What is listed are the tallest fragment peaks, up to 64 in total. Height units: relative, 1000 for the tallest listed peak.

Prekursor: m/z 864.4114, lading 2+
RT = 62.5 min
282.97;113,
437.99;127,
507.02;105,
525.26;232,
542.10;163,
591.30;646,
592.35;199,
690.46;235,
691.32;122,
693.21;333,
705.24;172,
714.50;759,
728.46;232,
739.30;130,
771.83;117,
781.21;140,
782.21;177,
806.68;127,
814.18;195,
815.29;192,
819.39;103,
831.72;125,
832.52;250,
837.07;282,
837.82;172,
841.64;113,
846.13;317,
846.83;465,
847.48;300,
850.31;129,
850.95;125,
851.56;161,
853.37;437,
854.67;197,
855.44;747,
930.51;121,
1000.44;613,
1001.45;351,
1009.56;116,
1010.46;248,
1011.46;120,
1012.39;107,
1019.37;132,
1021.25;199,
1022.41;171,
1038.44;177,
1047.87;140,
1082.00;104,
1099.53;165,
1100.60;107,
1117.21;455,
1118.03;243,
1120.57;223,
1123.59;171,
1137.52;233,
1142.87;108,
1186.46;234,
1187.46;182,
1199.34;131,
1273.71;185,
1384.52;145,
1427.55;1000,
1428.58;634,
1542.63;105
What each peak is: 282.97: b3-H2O | 437.99: b5-NH3 | 525.26: b6-NH3 | 542.10: b6 | 591.30: y5 | 592.35: y5 M+1 | 690.46: y6 | 691.32: y6 M+1 | 714.50: y13++ | 728.46: b8 | 771.83: y14++ | 853.37: y7 | 855.44: p-H2O++ | 1000.44: y8 | 1001.45: y8 M+1 | 1021.25: b10-NH3 | 1038.44: b10 | 1099.53: y9 | 1100.60: y9 M+1 | 1120.57: b11-NH3 | 1137.52: b11 | 1186.46: y10 | 1187.46: y10 M+1 | 1273.71: y11 | 1427.55: y13 | 1428.58: y13 M+1 | 1542.63: y14
Proposed peptide: QGDPGSSVFYVSLEDK
Confidence in the match: confident
Modifications: none | Elemental formula: C76H114N18O28 | Mass error: +1.9 ppm | Explained intensity: 56% | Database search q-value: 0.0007 | Observed mass: 1726.808 Da

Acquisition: The digestion used trypsin. The mass spectrometer used was LTQ Orbitrap Velos, with CID as the fragmentation method. MS2 resolution: low (0.5 m/z tolerance).